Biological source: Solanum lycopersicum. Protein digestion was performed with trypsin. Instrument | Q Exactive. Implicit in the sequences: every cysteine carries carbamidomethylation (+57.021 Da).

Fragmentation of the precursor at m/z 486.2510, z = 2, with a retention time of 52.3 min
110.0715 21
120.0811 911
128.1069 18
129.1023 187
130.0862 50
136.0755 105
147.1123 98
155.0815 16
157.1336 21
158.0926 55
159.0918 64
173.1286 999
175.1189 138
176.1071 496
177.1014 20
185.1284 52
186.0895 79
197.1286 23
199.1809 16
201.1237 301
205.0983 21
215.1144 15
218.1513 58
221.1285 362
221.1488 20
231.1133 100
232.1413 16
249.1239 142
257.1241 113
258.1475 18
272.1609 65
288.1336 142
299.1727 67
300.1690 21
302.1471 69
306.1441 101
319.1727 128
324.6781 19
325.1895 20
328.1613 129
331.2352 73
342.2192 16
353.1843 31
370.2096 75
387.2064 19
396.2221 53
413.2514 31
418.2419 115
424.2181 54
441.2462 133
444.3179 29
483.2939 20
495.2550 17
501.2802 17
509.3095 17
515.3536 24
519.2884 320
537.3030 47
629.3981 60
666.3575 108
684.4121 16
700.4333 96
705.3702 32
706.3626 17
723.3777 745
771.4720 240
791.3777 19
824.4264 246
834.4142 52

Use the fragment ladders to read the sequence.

Precursor m/z = 486.2510, charge = 2+, neutral mass = 970.487 Da.

For the y series, read from the C-terminus and start from water plus a proton (19.018):
y1 175.1189: +156.1011 = R
y2 232.1413: +57.0224 = G
y3 319.1727: +87.0314 = S
y4 418.2419: +99.0692 = V
y5 519.2884: +101.0465 = T
y6 666.3575: +147.0691 = F
y7 723.3777: +57.0202 = G
y8 824.4264: +101.0487 = T
From the final y ion to the whole peptide (MH+): 147.07 = F

b series | from N-terminus | start H+ (1.007):
b2 249.1239: +248.1166 = tentatively F + T, order unknown
b3 306.1441: +57.0202 = G

Record: peptide FTGFTVSGR, matched; mass 970.487 Da, calculated.

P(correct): 0.99
Explained peaks:
Imm-F: 120.0811
y1-NH3: 158.0926
internal TV-CO: 173.1286
y1: 175.1189
internal GF-CO: 177.1014
internal TV: 201.1237
internal GF: 205.0983
y2-NH3: 215.1144
a2: 221.1285
b2-H2O: 231.1133
y2: 232.1413
b2: 249.1239
b3-H2O: 288.1336
y3-NH3: 302.1471
b3: 306.1441
y3: 319.1727
y6-H2O++: 324.6781
y7-H2O++: 353.1843
y4: 418.2419
y5-H2O: 501.2802
y5: 519.2884
y6: 666.3575
y7-H2O: 705.3702
y7: 723.3777
y8: 824.4264